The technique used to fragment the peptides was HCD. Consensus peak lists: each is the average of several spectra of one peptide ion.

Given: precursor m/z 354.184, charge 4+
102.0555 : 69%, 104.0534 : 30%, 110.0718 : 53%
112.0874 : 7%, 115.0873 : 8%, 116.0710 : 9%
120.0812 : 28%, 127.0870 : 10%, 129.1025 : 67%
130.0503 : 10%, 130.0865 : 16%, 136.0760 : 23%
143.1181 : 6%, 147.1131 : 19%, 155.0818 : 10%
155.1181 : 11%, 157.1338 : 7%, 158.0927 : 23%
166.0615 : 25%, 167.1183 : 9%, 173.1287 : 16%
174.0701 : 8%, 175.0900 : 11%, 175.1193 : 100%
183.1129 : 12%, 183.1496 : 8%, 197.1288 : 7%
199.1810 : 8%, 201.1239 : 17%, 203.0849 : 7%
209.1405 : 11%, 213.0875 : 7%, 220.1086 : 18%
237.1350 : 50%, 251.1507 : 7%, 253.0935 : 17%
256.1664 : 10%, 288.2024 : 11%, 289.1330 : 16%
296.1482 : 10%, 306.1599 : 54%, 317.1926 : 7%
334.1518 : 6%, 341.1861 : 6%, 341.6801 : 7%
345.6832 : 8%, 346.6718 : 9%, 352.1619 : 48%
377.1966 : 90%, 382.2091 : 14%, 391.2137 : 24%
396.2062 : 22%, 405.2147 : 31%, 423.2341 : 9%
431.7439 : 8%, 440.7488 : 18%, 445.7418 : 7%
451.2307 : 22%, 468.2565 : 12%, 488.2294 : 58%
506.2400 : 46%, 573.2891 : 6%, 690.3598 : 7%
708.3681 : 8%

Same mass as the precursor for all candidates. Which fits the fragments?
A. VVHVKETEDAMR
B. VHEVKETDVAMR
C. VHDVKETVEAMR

Candidate C, VHDVKETVEAMR. Matched b and y ions per candidate: 3 for A, 6 for B and 9 for C.

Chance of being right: 99%
Annotated peaks:
m/z 175.1193: y1
m/z 306.1599: y2
m/z 377.1966: y3
m/z 506.2400: y4
m/z 237.1350: b2
m/z 352.1619: b3
m/z 451.2307: b4
m/z 708.3681: b6
m/z 405.2147: b7(2+)
m/z 158.0927: y1-17
m/z 289.1330: y2-17
m/z 488.2294: y4-18
m/z 334.1518: b3-18
m/z 690.3598: b6-18
m/z 345.6832: b6-18(2+)
m/z 396.2062: b7-18(2+)
m/z 445.7418: b8-18(2+)
m/z 209.1405: a2
m/z 423.2341: a4
m/z 173.1287: int(TV-28)
m/z 175.0900: int(AM-28)
m/z 183.1129: int(TV-18)
m/z 201.1239: int(TV)
m/z 203.0849: int(AM)
m/z 253.0935: int(HD)
m/z 102.0555: immonium E
m/z 104.0534: immonium M
m/z 110.0718: immonium H
m/z 112.0874: immonium R-17